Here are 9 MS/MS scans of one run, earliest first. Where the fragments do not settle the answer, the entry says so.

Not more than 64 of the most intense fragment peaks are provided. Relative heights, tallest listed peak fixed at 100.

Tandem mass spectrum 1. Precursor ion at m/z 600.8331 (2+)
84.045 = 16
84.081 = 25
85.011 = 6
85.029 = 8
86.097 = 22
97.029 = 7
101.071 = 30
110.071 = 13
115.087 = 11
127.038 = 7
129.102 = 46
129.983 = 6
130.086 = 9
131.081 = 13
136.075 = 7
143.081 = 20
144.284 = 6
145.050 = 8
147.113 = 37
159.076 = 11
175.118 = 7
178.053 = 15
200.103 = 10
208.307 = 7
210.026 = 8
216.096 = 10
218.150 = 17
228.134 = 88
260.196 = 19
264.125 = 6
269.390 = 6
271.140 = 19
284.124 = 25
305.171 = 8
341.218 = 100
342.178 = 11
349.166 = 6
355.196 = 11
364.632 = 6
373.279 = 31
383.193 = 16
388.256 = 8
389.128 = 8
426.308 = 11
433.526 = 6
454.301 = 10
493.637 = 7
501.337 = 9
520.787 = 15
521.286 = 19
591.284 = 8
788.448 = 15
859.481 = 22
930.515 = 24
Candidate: AAQAAALEKEAK 0.99
Measured neutral mass: 1199.652 Da
Fragment annotation: 84.045: imm. E-18, 84.081: imm. K-17, 86.097: imm. L/I, 101.071: imm. Q, 115.087: a2, 129.102: y1-18, 130.086: y1-17, 143.081: b2, 147.113: y1, 218.150: y2, 271.140: b3, 342.178: b4, 520.787: y10-18(2+), 521.286: y10-17(2+), 788.448: y7, 859.481: y8, 930.515: y9

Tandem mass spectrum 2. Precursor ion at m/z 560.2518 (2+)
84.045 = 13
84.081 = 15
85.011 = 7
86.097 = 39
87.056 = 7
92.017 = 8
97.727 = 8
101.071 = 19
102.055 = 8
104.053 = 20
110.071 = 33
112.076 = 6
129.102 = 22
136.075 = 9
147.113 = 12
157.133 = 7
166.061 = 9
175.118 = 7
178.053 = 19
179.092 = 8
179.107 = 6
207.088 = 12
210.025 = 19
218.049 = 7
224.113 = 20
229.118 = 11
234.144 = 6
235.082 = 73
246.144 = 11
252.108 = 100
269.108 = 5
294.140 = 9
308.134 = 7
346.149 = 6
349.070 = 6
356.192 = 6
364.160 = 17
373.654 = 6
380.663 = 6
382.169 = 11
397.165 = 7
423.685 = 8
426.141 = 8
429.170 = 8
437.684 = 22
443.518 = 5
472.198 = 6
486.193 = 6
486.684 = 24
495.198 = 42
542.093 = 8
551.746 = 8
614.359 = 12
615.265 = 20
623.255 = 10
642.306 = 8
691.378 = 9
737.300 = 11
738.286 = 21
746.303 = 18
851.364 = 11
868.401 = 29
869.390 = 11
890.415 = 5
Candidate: NHPEHMQNL 0.90
Measured neutral mass: 1118.489 Da
Fragment annotation: 84.045: imm. E-18, 86.097: imm. L/I, 87.056: a1, 101.071: imm. Q, 102.055: imm. E, 104.053: imm. M, 110.071: imm. H, 224.113: a2, 229.118: y2-17, 235.082: b2-17, 246.144: y2, 252.108: b2, 269.108: int HM, 308.134: b5(2+), 346.149: int HPE-18, 356.192: y3-18, 364.160: int HPE, 373.654: b6(2+), 397.165: int HMQ, 429.170: b7-17(2+), 437.684: b7(2+), 486.193: b8-17(2+), 495.198: int PEHM, 551.746: parent-17(2+), 615.265: b5, 623.255: int PEHMQ, 642.306: y5, 737.300: int PEHMQN, 746.303: b6, 851.364: y7-17, 868.401: y7

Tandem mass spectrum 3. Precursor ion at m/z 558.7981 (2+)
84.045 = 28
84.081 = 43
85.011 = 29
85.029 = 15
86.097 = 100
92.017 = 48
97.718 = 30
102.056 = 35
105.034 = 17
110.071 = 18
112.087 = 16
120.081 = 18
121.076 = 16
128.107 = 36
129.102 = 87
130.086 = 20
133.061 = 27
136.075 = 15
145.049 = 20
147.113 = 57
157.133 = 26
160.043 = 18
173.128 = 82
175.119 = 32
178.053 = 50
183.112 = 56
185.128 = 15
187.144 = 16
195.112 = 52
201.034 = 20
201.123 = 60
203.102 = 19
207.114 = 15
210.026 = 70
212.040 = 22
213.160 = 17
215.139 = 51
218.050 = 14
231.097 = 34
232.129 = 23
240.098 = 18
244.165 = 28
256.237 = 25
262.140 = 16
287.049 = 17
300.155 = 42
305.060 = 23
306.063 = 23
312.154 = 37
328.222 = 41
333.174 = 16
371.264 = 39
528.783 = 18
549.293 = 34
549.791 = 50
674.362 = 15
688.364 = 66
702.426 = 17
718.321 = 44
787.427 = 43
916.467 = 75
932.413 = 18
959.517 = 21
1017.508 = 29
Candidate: VTEVNQLADK 0.99
Measured neutral mass: 1115.582 Da
Fragment annotation: 84.045: imm. E-18, 84.081: imm. K-17, 86.097: imm. L/I, 102.056: imm. E, 129.102: y1-18, 130.086: y1-17, 147.113: y1, 173.128: a2, 183.112: b2-18, 201.123: b2, 262.140: y2, 300.155: int LAD, 312.154: b3-18, 333.174: y3, 549.791: parent-18(2+), 688.364: y6, 787.427: y7, 916.467: y8, 1017.508: y9

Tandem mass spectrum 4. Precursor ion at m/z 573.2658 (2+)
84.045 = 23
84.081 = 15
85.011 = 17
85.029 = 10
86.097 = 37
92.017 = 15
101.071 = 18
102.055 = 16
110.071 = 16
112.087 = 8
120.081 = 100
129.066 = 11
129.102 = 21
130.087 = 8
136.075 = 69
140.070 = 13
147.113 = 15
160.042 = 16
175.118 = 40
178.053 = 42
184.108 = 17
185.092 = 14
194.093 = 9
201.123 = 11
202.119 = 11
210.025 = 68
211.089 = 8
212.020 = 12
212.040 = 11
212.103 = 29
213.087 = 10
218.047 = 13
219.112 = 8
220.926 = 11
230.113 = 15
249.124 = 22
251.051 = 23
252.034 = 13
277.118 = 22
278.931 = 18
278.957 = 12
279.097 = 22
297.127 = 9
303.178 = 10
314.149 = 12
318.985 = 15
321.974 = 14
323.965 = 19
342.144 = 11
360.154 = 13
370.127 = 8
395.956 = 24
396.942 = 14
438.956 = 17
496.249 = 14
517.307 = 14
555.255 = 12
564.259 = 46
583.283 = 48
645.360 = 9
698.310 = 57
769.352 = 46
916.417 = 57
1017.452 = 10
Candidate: QTFADSSYAR 0.99
Measured neutral mass: 1144.517 Da
Fragment annotation: 84.045: imm. Q-17, 101.071: a1, 112.087: imm. R-17, 120.081: imm. F, 136.075: imm. Y, 175.118: y1, 202.119: a2, 212.103: b2-18, 213.087: b2-17, 219.112: int FA, 230.113: b2, 249.124: int TF, 360.154: b3-17, 496.249: y4, 564.259: parent-18(2+), 583.283: y5, 698.310: y6, 769.352: y7, 916.417: y8, 1017.452: y9

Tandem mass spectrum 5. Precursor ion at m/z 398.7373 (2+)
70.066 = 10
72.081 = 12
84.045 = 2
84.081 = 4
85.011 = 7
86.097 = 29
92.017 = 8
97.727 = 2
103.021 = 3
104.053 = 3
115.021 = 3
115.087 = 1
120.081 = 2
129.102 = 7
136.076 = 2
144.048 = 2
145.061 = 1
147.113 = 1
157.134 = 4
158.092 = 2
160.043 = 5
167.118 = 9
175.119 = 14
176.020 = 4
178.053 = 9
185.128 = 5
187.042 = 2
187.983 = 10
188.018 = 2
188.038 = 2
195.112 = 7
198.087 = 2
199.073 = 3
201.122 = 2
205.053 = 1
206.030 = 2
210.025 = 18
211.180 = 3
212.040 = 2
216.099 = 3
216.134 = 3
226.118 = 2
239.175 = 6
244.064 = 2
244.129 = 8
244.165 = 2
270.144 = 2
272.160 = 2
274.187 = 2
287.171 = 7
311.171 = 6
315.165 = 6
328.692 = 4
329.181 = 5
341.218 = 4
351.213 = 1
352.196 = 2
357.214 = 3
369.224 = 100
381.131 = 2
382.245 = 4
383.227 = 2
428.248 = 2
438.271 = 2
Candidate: SAAVVPPR 0.60
Measured neutral mass: 795.460 Da
Fragment annotation: 70.066: imm. P, 72.081: imm. V, 158.092: y1-17, 175.119: y1, 311.171: b4-18, 329.181: b4, 341.218: int AAVV, 351.213: y3-18, 352.196: y3-17, 369.224: y3, 428.248: b5

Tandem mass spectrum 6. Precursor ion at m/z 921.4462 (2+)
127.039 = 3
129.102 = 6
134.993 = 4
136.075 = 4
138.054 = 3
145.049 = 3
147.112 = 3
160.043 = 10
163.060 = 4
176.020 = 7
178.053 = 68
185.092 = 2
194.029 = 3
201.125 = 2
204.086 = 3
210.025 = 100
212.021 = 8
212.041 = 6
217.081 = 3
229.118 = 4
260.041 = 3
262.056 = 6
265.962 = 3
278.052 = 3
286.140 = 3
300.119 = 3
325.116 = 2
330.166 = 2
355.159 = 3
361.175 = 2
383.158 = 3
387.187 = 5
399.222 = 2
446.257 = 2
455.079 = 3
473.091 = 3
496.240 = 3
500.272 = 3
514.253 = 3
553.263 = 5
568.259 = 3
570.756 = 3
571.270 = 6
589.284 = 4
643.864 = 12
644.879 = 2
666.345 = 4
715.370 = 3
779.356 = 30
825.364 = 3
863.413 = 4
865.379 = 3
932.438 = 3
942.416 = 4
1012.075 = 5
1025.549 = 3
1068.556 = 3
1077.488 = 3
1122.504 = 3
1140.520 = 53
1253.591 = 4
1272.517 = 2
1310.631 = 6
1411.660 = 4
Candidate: LDTTTGLPTYPNYEEK 0.99
Measured neutral mass: 1840.878 Da
Fragment annotation: 129.102: y1-18, 136.075: imm. Y, 147.112: y1, 201.125: a2, 229.118: b2, 330.166: b3, 387.187: y3-18, 514.253: b5-18, 568.259: y4, 570.756: y9(2+), 571.270: b6-18, 589.284: b6, 779.356: y6, 942.416: y7, 1122.504: y9-18, 1140.520: y9, 1253.591: y10, 1310.631: y11, 1411.660: y12

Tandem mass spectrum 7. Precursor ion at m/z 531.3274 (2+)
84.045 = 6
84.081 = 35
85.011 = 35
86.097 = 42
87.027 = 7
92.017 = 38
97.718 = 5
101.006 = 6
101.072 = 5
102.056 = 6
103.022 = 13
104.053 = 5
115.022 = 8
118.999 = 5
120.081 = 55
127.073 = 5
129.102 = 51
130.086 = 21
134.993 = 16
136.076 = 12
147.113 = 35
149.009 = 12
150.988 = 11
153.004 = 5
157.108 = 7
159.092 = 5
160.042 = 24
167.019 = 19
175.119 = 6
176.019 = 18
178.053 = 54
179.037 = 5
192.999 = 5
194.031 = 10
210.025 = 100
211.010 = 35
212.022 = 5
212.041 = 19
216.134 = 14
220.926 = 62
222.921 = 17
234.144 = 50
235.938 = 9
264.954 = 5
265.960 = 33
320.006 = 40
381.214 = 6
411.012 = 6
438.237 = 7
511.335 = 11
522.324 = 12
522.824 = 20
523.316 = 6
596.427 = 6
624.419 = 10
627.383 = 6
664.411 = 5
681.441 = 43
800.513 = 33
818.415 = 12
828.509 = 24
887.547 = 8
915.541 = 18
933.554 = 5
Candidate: RILAGLGFSK 0.99
Measured neutral mass: 1060.640 Da
Fragment annotation: 84.081: imm. K-17, 86.097: imm. L/I, 120.081: imm. F, 129.102: y1-18, 130.086: y1-17, 147.113: y1, 216.134: y2-18, 234.144: y2, 381.214: y3, 438.237: y4, 511.335: b5, 522.324: parent-18(2+), 596.427: a6, 624.419: b6, 664.411: b7-17, 681.441: b7, 800.513: a8, 828.509: b8, 887.547: a9, 915.541: b9

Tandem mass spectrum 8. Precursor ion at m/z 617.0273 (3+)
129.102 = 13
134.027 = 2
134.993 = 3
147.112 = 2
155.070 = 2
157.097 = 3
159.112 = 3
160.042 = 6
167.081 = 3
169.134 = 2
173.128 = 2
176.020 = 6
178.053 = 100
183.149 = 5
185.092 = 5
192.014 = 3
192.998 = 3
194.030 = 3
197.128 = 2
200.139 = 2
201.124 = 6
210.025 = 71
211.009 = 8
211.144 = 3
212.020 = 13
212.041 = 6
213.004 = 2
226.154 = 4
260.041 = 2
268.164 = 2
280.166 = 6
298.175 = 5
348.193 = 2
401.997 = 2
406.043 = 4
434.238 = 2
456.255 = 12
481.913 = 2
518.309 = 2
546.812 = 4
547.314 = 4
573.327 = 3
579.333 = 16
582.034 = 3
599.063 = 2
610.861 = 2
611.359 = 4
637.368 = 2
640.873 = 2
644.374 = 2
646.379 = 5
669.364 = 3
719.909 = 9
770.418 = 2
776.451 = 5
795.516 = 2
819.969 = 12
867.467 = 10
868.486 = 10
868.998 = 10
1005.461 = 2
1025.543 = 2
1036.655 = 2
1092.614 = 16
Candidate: IPSLFAKPKPTNVPSPR 0.99
Measured neutral mass: 1848.060 Da
Fragment annotation: 183.149: a2, 211.144: b2, 280.166: b3-18, 298.175: b3, 348.193: int SLF, 434.238: y8(2+), 456.255: y4, 546.812: y10(2+), 547.314: y10(2+) isotope, 579.333: y16(3+), 610.861: y11(2+), 611.359: parent-17(3+), 637.368: y12-18(2+), 644.374: int PSLFAK, 646.379: y12(2+), 669.364: y6, 719.909: y13(2+), 770.418: y7, 776.451: y14(2+), 819.969: y15(2+), 867.467: y8, 868.486: y16(2+), 1092.614: y10

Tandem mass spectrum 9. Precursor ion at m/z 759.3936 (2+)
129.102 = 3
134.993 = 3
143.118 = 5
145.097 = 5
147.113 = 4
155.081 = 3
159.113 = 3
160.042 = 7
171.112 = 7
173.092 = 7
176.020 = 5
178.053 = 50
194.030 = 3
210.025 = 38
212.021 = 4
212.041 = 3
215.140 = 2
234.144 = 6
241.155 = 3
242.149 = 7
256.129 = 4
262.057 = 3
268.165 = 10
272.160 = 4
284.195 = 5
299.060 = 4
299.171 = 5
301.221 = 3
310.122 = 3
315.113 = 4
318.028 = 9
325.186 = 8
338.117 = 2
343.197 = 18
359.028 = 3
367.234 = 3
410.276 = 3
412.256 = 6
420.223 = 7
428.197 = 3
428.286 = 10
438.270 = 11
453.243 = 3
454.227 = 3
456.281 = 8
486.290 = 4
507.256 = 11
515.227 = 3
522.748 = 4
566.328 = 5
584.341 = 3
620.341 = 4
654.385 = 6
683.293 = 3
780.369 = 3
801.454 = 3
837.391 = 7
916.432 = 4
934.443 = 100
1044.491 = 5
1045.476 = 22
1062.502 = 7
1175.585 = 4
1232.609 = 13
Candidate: ATLGLQPGC(cam)LSWSK 0.99
Measured neutral mass: 1516.773 Da
Fragment annotation: 129.102: y1-18, 143.118: int LG-28, 145.097: a2, 147.113: y1, 155.081: b2-18, 171.112: int LG, 173.092: b2, 215.140: int TL, 234.144: y2, 242.149: int LQ, 268.165: b3-18, 272.160: int TLG, 284.195: int LGL, 299.171: int GLQ, 315.113: int PGC(cam), 325.186: b4-18, 343.197: b4, 412.256: int LGLQ, 420.223: y3, 428.197: int PGC(cam)L, 428.286: a5, 438.270: b5-18, 456.281: b5, 507.256: y4, 515.227: int PGC(cam)LS, 522.748: y9-18(2+), 566.328: b6-18, 584.341: b6, 620.341: y5, 780.369: y6, 837.391: y7, 916.432: y8-18, 934.443: y8, 1044.491: y9-18, 1045.476: y9-17, 1062.502: y9, 1175.585: y10, 1232.609: y11

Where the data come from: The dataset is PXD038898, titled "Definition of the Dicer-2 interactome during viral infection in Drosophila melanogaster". In terms of species, the sample is from Drosophila melanogaster. Sample details: material: whole adult flies; extract: anti-GFP immunoprecipitate. Proteins were cut into peptides with trypsin. The peptides were measured on Q Exactive.